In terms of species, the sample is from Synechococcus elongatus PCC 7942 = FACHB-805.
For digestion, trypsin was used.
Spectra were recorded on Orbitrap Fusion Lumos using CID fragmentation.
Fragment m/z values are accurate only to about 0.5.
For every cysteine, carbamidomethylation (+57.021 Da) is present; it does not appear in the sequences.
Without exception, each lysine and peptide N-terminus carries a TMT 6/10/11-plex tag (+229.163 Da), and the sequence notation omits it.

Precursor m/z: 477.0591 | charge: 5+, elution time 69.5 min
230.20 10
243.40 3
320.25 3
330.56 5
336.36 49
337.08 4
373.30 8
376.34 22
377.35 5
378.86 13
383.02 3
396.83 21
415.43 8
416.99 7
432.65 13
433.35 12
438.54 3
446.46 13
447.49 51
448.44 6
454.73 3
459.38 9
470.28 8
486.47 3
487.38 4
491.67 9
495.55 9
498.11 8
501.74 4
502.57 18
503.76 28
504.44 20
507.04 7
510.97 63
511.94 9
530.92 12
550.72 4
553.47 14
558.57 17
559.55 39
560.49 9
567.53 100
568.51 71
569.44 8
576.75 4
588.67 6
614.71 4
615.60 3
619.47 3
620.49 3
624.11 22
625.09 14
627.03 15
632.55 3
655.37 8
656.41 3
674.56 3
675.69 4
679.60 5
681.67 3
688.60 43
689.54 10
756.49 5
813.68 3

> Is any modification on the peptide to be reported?
Negative.

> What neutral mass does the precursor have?
(m/z − 1.00728) × 5 = 2380.259 Da.

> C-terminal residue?
K, that is, lysine.

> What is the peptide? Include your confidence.
FYDHVEILELHHDQK, probability 0.99

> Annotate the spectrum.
{"y1": 376.34, "y4(2+)": 378.86, "b4(2+)": 396.83, "b5(2+)": 446.46, "y5(2+)": 447.49, "y6(2+)": 503.76, "y2": 504.44, "b6(2+)": 510.97, "y11(3+)": 530.92, "b7(2+)": 567.53, "y3": 619.47, "b8(2+)": 624.11, "b3": 655.37, "b3 M+1": 656.41, "b9(2+)": 688.60, "y4": 756.49}

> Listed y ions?
y1, y2, y3, y4, y5, y6 and y11.

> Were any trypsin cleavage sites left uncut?
No, none.

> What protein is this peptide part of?
4-hydroxy-tetrahydrodipicolinate reductase (dapB, Q31LA3), residues 152 to 166 (not unique: other genes encoding it, 1).

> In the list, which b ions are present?
b3, b4, b5, b6, b7, b8 and b9.